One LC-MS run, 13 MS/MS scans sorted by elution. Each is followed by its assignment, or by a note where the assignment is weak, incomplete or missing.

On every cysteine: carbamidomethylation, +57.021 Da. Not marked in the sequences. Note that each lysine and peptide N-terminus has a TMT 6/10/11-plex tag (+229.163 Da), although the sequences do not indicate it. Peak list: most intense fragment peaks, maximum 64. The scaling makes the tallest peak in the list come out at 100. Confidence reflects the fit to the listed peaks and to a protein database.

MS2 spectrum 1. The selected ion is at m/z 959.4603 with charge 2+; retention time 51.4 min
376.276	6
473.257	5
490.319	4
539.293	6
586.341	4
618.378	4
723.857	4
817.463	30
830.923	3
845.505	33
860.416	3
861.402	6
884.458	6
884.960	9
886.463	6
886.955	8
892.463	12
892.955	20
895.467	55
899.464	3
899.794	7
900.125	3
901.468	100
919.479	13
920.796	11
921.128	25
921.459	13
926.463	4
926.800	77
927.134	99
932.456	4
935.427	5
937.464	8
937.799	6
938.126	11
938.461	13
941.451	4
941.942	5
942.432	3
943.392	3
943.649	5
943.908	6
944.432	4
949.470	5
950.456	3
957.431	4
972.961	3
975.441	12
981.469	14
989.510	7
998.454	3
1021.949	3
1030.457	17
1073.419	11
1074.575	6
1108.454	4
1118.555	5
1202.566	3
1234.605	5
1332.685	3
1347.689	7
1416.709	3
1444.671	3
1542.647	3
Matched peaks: 376.276 y1+ +K | 490.319 y2+ +N | 618.378 y3+ +Q | 845.505 y5+ +NI | 1074.575 y7+ +NN[Deamidated] | 1234.605 y8+ +C | 1347.689 y9+ +L | 1073.419 b7+ | 1542.647 b11+ | 1416.709 y10-H3PO4+ | 473.257 b3-H3PO4+ | 586.341 b4-H3PO4+ | 860.416 b6-H3PO4+ | 975.441 b7-H3PO4+ | 1202.566 b9-H3PO4+ | 1444.671 b11-H3PO4+ | 950.456 p-H2O++
Ranked matches:
* SSS[Phospho]LCNN[Deamidated]NIQNK [80%]

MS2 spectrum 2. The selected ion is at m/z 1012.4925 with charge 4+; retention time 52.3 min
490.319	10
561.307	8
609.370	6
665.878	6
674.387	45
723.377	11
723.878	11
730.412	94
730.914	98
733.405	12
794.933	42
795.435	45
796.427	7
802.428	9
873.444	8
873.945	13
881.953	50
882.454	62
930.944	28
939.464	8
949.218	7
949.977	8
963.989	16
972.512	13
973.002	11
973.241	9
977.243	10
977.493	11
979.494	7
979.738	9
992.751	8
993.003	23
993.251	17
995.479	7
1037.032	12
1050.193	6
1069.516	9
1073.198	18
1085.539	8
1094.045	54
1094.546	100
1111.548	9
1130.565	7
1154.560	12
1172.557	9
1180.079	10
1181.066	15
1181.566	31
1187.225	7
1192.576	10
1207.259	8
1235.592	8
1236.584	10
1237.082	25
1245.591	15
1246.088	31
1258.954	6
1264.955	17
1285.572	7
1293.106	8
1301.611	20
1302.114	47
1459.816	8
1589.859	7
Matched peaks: 490.319 y2+ +NK | 733.405 y4+ +NE | 723.377 y8++ | 930.944 y12++ | 561.307 b3+ +TTE | 674.387 b4+ +L | 1459.816 b9+ | 730.412 b9++ | 794.933 b10++ +E | 1094.045 b15++ | 1301.611 b19++ | 802.428 y5-H3PO4+ | 796.427 y10-H3PO4++ | 881.953 y12-H3PO4++ | 939.464 y13-H3PO4++ | 1181.066 y17-H3PO4++ | 1245.591 y18-H3PO4++ | 1285.572 y18-H2O++ | 1085.539 b15-NH3++ | 1235.592 b18-NH3++ | 1293.106 b19-NH3++ | 723.878 y8++ M+1 | 730.914 b9++ M+1 | 795.435 b10++ M+1 | 882.454 y12-H3PO4++ M+1 | 1094.546 b15++ M+1 | 1181.566 y17-H3PO4++ M+1 | 1246.088 y18-H3PO4++ M+1 | 1302.114 b19++ M+1
Ranked matches:
* TTELANKQDEPQEEN[Deamidated]GNEDTSKS[Phospho]NENK [85%]

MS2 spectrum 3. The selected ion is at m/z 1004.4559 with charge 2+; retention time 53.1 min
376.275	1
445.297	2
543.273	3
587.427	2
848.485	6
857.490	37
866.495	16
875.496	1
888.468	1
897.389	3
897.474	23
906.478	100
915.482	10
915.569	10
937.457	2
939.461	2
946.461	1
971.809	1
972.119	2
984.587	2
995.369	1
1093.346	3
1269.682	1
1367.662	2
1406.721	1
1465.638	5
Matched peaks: 376.275 y1+ +K | 543.273 y2+ +S[Phospho] | 1093.346 y6+ | 587.427 b1+ +K | 915.569 b4+ +NVD | 1465.638 b8+ | 445.297 y2-H3PO4+ | 995.369 y6-H3PO4+ | 984.587 b5-H3PO4+ | 1367.662 b8-H3PO4+
Ranked matches:
* KNVDS[Phospho]S[Phospho]TDS[Phospho]K [55%]
* KNVDS[Phospho]ST[Phospho]DS[Phospho]K [25%]
* KNVDSS[Phospho]T[Phospho]DS[Phospho]K [5%]

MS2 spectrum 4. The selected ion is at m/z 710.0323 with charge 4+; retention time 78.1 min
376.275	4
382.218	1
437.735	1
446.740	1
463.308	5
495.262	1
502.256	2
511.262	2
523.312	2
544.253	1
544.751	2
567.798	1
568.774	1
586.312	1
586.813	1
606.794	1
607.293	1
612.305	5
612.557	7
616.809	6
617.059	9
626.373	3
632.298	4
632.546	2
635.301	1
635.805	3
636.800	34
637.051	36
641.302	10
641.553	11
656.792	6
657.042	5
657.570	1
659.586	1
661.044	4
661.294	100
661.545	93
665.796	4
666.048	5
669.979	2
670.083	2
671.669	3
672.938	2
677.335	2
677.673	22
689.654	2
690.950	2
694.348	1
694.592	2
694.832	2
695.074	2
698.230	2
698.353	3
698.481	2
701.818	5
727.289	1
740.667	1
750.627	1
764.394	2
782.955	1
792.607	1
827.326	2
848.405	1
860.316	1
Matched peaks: 376.275 y1+ +K | 463.308 y2+ +S | 626.373 y3+ +Y | 382.218 y4++ +H | 446.740 y5++ +E | 511.262 y6++ +E | 568.774 y7++ +D | 764.394 b4+ | 544.253 b6++ +S[Phospho]R | 437.735 y5-H2O++ | 502.256 y6-H2O++ | 495.262 b6-H3PO4++ | 635.301 b8-H3PO4++ | 544.751 b6++ M+1
Ranked matches:
* FSYHS[Phospho]RS[Phospho]IS[Phospho]S[Phospho]DEEHYSK [75%]
* FS[Phospho]YHSRS[Phospho]IS[Phospho]S[Phospho]DEEHYSK [10%]

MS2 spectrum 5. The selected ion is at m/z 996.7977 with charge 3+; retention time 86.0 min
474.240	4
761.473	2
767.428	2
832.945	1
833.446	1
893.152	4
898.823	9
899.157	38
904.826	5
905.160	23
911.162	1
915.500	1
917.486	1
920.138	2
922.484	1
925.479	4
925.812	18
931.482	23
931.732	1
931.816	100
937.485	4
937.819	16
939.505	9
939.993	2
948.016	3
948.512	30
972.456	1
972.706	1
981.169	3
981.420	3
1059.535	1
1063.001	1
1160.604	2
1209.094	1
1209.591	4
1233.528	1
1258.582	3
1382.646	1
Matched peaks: 767.428 y4+ | 1059.535 y6+ +YE | 474.240 b2+ +ED | 915.500 b6+ | 1209.094 y15-H3PO4++ | 832.945 b10-H3PO4++ | 833.446 b10-H3PO4++ M+1
Ranked matches:
* EDTLNLS[Phospho]RKS[Phospho]S[Phospho]YEYNNK [65%]
* EDT[Phospho]LNLSRKS[Phospho]S[Phospho]YEYNNK [10%]
* EDT[Phospho]LNLS[Phospho]RKSS[Phospho]YEYNNK [10%]

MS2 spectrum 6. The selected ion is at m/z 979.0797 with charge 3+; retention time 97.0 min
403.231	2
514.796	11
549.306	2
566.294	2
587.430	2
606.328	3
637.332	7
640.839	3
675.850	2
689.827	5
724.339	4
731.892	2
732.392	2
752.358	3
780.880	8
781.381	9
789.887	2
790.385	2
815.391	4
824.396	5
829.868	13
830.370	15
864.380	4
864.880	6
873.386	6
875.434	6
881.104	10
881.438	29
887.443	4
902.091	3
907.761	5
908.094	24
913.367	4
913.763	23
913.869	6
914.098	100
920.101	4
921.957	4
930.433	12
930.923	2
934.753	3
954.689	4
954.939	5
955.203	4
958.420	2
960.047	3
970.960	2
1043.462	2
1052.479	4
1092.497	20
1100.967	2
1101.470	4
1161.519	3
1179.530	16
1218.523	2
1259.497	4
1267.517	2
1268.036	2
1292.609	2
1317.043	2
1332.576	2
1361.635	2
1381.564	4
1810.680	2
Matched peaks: 403.231 y3+ +VER | 566.294 y4+ +Y | 637.332 y5+ +A | 752.358 y6+ +D | 1092.497 y9+ +PNE | 1179.530 y10+ +S | 1292.609 y11+ +I | 587.430 b1+ +K | 514.796 b4++ +YYD | 864.380 y7-NH3+ | 1161.519 y10-H2O+ | 1361.635 y12-H3PO4+ | 549.306 b5-H3PO4++ | 606.328 b6-H3PO4++ | 689.827 b7-H3PO4++ | 829.868 b9-H3PO4++ | 873.386 b10-H3PO4++ | 913.367 b10-H2O++ | 1043.462 b13-H3PO4++ | 1100.967 b14-H3PO4++ | 830.370 b9-H3PO4++ M+1 | 913.869 b10-H2O++ M+1 | 1101.470 b14-H3PO4++ M+1
Ranked matches:
* KYYDS[Phospho]NS[Phospho]S[Phospho]ISPNEDAYVER [70%]
* KYYDS[Phospho]NS[Phospho]SIS[Phospho]PNEDAYVER [30%]

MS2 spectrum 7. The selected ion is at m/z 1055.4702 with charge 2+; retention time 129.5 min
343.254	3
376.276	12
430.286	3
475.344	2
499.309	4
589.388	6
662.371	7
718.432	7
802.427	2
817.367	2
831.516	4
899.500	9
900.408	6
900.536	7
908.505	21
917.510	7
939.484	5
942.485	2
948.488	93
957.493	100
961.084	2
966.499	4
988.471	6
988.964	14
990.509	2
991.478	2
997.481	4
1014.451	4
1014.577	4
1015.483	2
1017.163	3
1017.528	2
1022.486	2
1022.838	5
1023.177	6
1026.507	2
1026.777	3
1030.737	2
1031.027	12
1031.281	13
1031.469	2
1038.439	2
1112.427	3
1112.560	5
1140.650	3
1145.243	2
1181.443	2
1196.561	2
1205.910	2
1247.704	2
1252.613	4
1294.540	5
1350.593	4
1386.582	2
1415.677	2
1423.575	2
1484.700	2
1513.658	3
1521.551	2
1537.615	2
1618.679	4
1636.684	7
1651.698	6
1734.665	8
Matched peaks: 376.276 y1+ +K | 475.344 y2+ +V | 589.388 y3+ +N | 718.432 y4+ +E | 831.516 y5+ +I | 1112.560 y7+ +NS[Phospho] | 1350.593 y9+ +GT[Phospho] | 1513.658 y10+ +Y | 343.254 b1+ +L | 430.286 b2+ +S | 817.367 b5+ +S[Phospho]YG | 1112.427 b7+ +T[Phospho]N | 1521.551 b10+ +S[Phospho]IE | 1734.665 b12+ +NV | 900.536 y6-H3PO4+ | 1014.577 y7-H3PO4+ | 1252.613 y9-H3PO4+ | 1415.677 y10-H3PO4+ | 499.309 b3-H3PO4+ | 662.371 b4-H3PO4+ | 900.408 b6-H3PO4+ | 1014.451 b7-H3PO4+ | 1181.443 b8-H3PO4+ | 1294.540 b9-H3PO4+ | 1423.575 b10-H3PO4+ | 1537.615 b11-H3PO4+ | 1636.684 b12-H3PO4+
Ranked matches:
* LSS[Phospho]YGT[Phospho]NS[Phospho]IENVK [95%]

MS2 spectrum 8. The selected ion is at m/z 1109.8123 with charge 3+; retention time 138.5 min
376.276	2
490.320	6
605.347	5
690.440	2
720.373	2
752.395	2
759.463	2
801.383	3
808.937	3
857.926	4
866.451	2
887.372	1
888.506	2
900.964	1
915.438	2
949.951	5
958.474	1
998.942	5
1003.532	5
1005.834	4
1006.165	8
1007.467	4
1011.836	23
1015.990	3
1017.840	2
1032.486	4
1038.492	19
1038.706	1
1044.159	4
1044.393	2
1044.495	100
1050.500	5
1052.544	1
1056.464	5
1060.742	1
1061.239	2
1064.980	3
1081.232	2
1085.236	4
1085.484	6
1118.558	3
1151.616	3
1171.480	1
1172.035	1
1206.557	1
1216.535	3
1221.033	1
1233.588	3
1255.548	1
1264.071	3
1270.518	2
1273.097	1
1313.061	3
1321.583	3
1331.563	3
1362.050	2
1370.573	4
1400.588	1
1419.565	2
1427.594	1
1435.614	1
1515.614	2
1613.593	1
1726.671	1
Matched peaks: 376.276 y1+ +K | 490.320 y2+ +N | 605.347 y3+ +D | 720.373 y4+ +D | 887.372 y5+ +S[Phospho] | 801.383 y9++ | 857.926 y10++ +I | 915.438 y11++ +D | 998.942 y12++ +S[Phospho] | 1171.480 y15++ +DDD | 690.440 b4+ | 1216.535 b8+ | 1331.563 b9+ +D | 1613.593 b11+ +S[Phospho]D | 1726.671 b12+ +I | 1221.033 b16++ | 1362.050 b18++ +S[Phospho]D | 1419.565 b19++ +D | 1032.486 y7-H3PO4+ | 752.395 y9-H3PO4++ | 808.937 y10-H3PO4++ | 866.451 y11-H3PO4++ | 949.951 y12-H3PO4++ | 1007.467 y13-H3PO4++ | 1064.980 y14-H3PO4++ | 1270.518 y17-H3PO4++ | 759.463 b5-H3PO4+ | 888.506 b6-H3PO4+ | 1003.532 b7-H3PO4+ | 1118.558 b8-H3PO4+ | 1233.588 b9-H3PO4+ | 1400.588 b10-H3PO4+ | 1515.614 b11-H3PO4+ | 1050.500 b14-H3PO4++ | 1172.035 b16-H3PO4++ | 1255.548 b17-H3PO4++ | 1313.061 b18-H3PO4++ | 1370.573 b19-H3PO4++ | 1427.594 b20-H3PO4++
Ranked matches:
* LSFLS[Phospho]EDDDS[Phospho]DINKNES[Phospho]DDNK [95%]

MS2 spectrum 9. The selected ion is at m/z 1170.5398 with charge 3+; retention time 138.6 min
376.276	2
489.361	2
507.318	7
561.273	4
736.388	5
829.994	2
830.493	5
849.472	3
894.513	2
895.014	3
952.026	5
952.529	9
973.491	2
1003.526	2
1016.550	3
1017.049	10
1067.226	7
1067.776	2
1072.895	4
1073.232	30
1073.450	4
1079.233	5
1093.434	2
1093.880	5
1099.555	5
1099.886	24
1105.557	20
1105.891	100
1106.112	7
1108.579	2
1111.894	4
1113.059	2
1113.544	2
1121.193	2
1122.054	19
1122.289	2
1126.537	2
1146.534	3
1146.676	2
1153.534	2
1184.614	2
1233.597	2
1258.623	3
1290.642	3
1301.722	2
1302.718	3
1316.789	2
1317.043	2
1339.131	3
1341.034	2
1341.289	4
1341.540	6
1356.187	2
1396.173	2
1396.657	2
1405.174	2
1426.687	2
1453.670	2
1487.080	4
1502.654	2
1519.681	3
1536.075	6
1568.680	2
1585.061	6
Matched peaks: 376.276 y1+ +K | 507.318 y2+ +M | 736.388 y4+ +ND | 849.472 y5+ +I | 561.273 b3+ +ESD | 1301.722 b10+ | 829.994 b11++ +K | 894.513 b12++ +E | 952.026 b13++ +D | 1016.550 b14++ +E | 895.014 b12++ M+1 | 952.529 b13++ M+1
Ranked matches:
* ESDLLTNSLVKEDES[Phospho]NS[Phospho]T[Phospho]INDMK [85%]

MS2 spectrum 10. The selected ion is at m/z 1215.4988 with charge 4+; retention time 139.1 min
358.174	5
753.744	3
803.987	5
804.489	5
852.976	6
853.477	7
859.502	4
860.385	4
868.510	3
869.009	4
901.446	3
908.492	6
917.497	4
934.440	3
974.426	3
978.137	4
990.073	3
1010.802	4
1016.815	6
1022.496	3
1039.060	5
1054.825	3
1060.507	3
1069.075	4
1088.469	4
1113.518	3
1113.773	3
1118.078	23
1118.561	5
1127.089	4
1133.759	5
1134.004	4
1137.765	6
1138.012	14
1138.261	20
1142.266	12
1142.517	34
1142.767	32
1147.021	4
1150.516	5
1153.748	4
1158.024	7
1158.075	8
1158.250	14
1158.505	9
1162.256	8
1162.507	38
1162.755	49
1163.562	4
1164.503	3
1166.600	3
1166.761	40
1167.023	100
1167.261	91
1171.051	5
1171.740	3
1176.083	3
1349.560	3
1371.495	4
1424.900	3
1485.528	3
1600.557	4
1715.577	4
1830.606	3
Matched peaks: 852.976 y10++ | 917.497 y11++ +E | 860.385 b5+ | 974.426 b6+ +N | 1088.469 b7+ +N | 1485.528 b10+ +S[Phospho]DD | 1600.557 b11+ +D | 1715.577 b12+ +D | 1830.606 b13+ +D | 803.987 y10-H3PO4++ | 868.510 y11-H3PO4++ | 908.492 y11-H2O++ | 804.489 y10-H3PO4++ M+1 | 853.477 y10++ M+1 | 869.009 y11-H3PO4++ M+1
Ranked matches:
* ENEEENNS[Phospho]DDDDDNDS[Phospho]YNS[Phospho]IEIEPLTHKLS[Phospho]ENK [65%]
* ENEEENNS[Phospho]DDDDDNDSY[Phospho]NS[Phospho]IEIEPLTHKLS[Phospho]ENK [10%]
* ENEEENNS[Phospho]DDDDDNDS[Phospho]Y[Phospho]NSIEIEPLTHKLS[Phospho]ENK [5%]
* ENEEENNS[Phospho]DDDDDNDS[Phospho]YNS[Phospho]IEIEPLT[Phospho]HKLSENK [5%]

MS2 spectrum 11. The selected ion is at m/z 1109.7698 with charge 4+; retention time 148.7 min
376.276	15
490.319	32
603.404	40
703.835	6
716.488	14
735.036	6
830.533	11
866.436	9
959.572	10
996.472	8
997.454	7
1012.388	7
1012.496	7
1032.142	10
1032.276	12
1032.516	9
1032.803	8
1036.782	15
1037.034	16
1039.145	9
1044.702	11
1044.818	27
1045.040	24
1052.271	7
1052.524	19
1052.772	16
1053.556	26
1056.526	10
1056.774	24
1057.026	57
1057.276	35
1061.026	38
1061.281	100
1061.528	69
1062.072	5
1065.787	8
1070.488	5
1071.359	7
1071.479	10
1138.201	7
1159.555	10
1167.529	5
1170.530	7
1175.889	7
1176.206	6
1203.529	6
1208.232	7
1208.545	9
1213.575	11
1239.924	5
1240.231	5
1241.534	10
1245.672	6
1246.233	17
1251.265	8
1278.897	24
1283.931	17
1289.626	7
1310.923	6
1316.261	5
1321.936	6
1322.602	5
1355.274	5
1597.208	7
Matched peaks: 376.276 y1+ +K | 490.319 y2+ +N | 603.404 y3+ +L | 716.488 y4+ +L | 830.533 y5+ +N | 959.572 y6+ +E | 1245.672 y9+ +NGD | 866.436 b5+ | 1052.524 b13++ | 735.036 b14+++ +V | 1159.555 b15++ +D | 1289.626 b17++ +FL | 1316.261 b29+++ | 703.835 b10-H3PO4++
Ranked matches:
* VRVS[Phospho]DNELS[Phospho]DKELVDFLSEDS[Phospho]DNGDENLLNK [40%]
* VRVS[Phospho]DNELS[Phospho]DKELVDFLS[Phospho]EDSDNGDENLLNK [40%]

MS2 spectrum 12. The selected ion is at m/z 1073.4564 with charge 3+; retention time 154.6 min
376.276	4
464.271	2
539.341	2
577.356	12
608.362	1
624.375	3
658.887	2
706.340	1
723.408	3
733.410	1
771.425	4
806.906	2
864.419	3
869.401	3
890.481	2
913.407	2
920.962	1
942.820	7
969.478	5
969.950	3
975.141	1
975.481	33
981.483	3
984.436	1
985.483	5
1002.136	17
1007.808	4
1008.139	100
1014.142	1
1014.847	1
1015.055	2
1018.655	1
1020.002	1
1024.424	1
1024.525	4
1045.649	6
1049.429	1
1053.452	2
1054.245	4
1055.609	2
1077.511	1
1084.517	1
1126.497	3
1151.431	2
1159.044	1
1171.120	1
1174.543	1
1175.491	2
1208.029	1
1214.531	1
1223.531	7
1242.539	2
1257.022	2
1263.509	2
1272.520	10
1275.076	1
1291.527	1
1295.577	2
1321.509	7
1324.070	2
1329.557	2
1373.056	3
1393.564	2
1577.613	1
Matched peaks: 376.276 y1+ +K | 539.341 y2+ +Y | 706.340 y3+ +S[Phospho] | 869.401 y4+ +Y | 984.436 y5+ +D | 1151.431 y6+ +S[Phospho] | 1393.564 y8+ +IE | 1321.509 y16++ | 464.271 b2+ +SF | 577.356 b3+ +I | 890.481 b6+ +PSE | 624.375 b7++ +K | 913.407 b11++ | 969.950 b12++ +I | 1175.491 b15++ +ES[Phospho]D | 1257.022 b16++ +Y | 608.362 y3-H3PO4+ | 771.425 y4-H3PO4+ | 1053.452 y6-H3PO4+ | 1295.577 y8-H3PO4+ | 1577.613 y10-H3PO4+ | 1272.520 y16-H3PO4++ | 658.887 b8-H3PO4++ | 723.408 b9-H3PO4++ | 806.906 b10-H3PO4++ | 864.419 b11-H3PO4++ | 920.962 b12-H3PO4++ | 985.483 b13-H3PO4++ | 1126.497 b15-H3PO4++ | 1208.029 b16-H3PO4++ | 1291.527 b17-H3PO4++ | 1373.056 b18-H3PO4++
Ranked matches:
* SFIPSEKS[Phospho]ES[Phospho]DIES[Phospho]DYS[Phospho]YK [98%]

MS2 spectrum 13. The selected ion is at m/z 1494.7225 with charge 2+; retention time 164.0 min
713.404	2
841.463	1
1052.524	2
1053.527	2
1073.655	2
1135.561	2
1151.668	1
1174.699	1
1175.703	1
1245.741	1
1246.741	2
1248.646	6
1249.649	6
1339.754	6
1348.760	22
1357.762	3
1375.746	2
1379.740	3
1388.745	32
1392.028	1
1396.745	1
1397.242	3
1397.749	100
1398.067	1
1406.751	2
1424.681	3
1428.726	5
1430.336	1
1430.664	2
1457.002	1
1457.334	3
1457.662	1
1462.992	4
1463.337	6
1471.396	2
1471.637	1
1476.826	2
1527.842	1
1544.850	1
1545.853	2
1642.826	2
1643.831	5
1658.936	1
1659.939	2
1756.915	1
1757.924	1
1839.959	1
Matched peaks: 1073.655 y8+ | 1174.699 y9+ +T | 1245.741 y10+ +A | 1642.826 y13+ +S[Phospho]TE | 1052.524 b7+ | 1357.762 y11-NH3+ | 1544.850 y13-H3PO4+ | 713.404 b5-H3PO4+ | 841.463 b6-H3PO4+ | 1135.561 b8-H3PO4+ | 1248.646 b9-H3PO4+ | 1053.527 b7+ M+1 | 1175.703 y9+ M+1 | 1246.741 y10+ M+1 | 1249.649 b9-H3PO4+ M+1 | 1545.853 y13-H3PO4+ M+1
Ranked matches:
* LETGT[Phospho]QLT[Phospho]LS[Phospho]TEATGAVQQITK [35%]
* LET[Phospho]GTQLT[Phospho]LS[Phospho]TEATGAVQQITK [25%]
* LETGT[Phospho]QLT[Phospho]LST[Phospho]EATGAVQQITK [20%]
* LET[Phospho]GTQLT[Phospho]LST[Phospho]EATGAVQQITK [10%]

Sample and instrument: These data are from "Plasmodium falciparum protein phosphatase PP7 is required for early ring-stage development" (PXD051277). Sample species: Plasmodium falciparum 3D7. Saponin-lysed schizont pellets, urea lysis, LysC/trypsin digestion, TMT10plex labelling and pooling, SMOAC (TiO2 then Fe-NTA) phosphopeptide enrichment, basic reversed-phase fractionation; Orbitrap Eclipse with HCD MS2 or SPS-MS3 acquisition. Recorded for this sample: strain: 3D7 DiCre PP7-HA:loxP; material: schizonts (saponin-lysed parasite pellet); medium: RPMI 1640 with Albumax II in human erythrocytes; extract: SMOAC phosphopeptide enrichment, basic reversed-phase fractionation; tmt channels: vehicle (DMSO) vs rapamycin-induced PP7 disruption, 5 each; fraction: fraction 4. The sample was digested using trypsin. Precursors were fragmented using CID; instrument: Orbitrap Eclipse.